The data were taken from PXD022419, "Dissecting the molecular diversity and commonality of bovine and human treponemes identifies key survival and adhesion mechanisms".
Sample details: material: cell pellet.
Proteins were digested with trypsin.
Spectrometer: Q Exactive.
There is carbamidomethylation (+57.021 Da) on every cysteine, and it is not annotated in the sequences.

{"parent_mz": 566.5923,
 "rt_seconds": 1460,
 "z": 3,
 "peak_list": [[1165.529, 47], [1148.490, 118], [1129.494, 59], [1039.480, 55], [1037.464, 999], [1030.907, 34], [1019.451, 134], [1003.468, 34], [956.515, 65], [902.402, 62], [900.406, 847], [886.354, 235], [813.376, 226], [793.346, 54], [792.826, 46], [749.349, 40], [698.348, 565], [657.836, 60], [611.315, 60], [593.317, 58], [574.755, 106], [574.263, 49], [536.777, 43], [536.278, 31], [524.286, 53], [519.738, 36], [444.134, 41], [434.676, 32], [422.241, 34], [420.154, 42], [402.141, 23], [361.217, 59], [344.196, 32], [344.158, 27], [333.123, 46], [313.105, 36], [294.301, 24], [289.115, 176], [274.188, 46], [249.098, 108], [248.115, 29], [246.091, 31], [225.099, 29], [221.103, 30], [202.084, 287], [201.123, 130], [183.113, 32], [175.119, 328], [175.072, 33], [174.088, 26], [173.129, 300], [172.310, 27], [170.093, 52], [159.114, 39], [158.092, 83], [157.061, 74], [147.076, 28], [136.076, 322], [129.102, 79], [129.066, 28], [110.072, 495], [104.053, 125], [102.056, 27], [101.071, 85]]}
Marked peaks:
175.119 y1
274.188 y2
361.217 y3
524.286 y4
611.315 y5
698.348 y6
813.376 y7
900.406 y8
1037.464 y9
1165.529 y10
201.123 b2
158.092 y1-NH3
344.196 y3-NH3
1019.451 y9-H2O
1148.490 y10-NH3
574.263 y10-H2O^2+
574.755 y10-NH3^2+
183.113 b2-H2O
173.129 a2
147.076 int. SS-CO
157.061 int. SS-H2O
174.088 int. SN-CO
175.072 int. SS
202.084 int. SN
225.099 int. HS
246.091 int. NM
289.115 int. SSN
333.123 int. SNM
420.154 int. SSNM
101.071 imm Q
104.053 imm M
110.072 imm H
136.076 imm Y
Proposed sequence: ISSNMQHSDSSYSVR, probability 0.99
Monoisotopic mass: 1696.7475 Da
Mass error: +4.5 ppm
Bond coverage: 11 of 14
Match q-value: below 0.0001
Protein: Flagellar hook-associated protein 3 (HMPREF9195_00147, A0AA87TG09)
Position in protein: 4-18
Observed mass: 1696.755 Da